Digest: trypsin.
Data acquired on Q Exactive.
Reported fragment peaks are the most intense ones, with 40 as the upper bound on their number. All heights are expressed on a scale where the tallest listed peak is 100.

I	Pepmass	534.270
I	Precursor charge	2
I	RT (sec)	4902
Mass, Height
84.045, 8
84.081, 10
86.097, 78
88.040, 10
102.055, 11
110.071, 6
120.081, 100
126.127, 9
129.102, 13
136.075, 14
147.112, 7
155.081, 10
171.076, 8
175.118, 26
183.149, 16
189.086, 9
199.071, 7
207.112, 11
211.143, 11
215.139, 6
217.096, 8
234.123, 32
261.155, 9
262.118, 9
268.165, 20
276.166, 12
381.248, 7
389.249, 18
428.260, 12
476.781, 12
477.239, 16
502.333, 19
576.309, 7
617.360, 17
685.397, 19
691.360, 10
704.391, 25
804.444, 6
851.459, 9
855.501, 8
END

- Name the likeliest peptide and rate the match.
    ESFSDIITR [near certain]

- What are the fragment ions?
  84.045: Imm-E-H2O, 86.097: Imm-L/I, 88.040: Imm-D, 102.055: a1, 120.081: Imm-F, 175.118: y1, 189.086: a2, 199.071: b2-H2O, 215.139: int IT, 276.166: y2, 389.249: y3, 502.333: y4, 617.360: y5, 704.391: y6, 851.459: y7

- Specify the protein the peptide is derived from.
  ATP-dependent RNA helicase DHX15 (DHX15, A0A671WD52), residues 111 to 119.